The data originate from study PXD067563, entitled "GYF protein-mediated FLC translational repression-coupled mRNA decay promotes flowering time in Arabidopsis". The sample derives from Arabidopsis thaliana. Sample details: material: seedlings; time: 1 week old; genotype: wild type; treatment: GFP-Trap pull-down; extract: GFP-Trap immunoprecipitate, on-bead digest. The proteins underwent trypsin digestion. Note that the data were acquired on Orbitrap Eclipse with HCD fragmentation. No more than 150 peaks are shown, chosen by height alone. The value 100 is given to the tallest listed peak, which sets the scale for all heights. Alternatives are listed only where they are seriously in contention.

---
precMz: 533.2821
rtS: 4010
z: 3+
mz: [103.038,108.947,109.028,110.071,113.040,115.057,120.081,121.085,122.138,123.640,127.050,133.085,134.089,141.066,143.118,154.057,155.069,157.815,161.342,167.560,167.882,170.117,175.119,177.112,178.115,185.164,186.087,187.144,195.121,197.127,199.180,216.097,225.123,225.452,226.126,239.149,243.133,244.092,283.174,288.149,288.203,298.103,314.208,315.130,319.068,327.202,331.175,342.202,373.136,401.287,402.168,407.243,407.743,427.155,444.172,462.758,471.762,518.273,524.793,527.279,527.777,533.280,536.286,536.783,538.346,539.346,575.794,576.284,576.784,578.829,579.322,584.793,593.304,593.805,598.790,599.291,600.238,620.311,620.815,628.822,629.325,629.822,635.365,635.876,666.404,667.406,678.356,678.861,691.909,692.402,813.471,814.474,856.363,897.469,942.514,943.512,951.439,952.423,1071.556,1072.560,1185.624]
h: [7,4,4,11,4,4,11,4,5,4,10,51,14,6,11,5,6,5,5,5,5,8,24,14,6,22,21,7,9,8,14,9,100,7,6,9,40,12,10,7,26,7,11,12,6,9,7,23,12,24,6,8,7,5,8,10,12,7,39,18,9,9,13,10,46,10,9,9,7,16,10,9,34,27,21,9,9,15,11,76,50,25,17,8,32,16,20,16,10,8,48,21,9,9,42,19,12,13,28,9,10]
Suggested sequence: (+42.01)-SLVANEEFQHILR
ID confidence: 99%
Theoretical neutral mass: 1596.8260 Da
Precursor mass error: -1.0 ppm
Measured neutral mass: 1596.824 Da
Labelled peaks: 225.123 is b2-H2O; 628.822 is y10^2; 629.325 is y10^2+i; 813.471 is y6; 538.346 is y4; 942.514 is y7; 243.133 is b2; 593.304 is y9^2; 666.404 is y5; 1071.556 is y8; 593.805 is y9^2+i; 288.203 is y2; 629.822 is y10^2+2i; 401.287 is y3; 175.119 is y1; 342.202 is b3; 814.474 is y6+i; 186.087 is int AN; 678.356 is y11^2; 943.512 is y7+i; 527.279 is b5; 678.861 is y11^2+i; 667.406 is y5+i; 620.311 is y10-NH3^2; 536.286 is y8^2; 315.130 is int ANE; 373.136 is int NEE; 471.762 is y7^2; 244.092 is int NE; 620.815 is y10-NH3^2+i; 314.208 is a3; 110.071 is H immonium; 120.081 is F immonium; 539.346 is y4+i; 462.758 is y7-H2O^2; 536.783 is y8^2+i; 1072.560 is y8+i; 216.097 is int NE-CO; 533.280 is precursor^3; 584.793 is y9-NH3^2; 407.243 is y6^2; 444.172 is int ANEE; 407.743 is y6^2+i; 226.126 is b2-H2O+i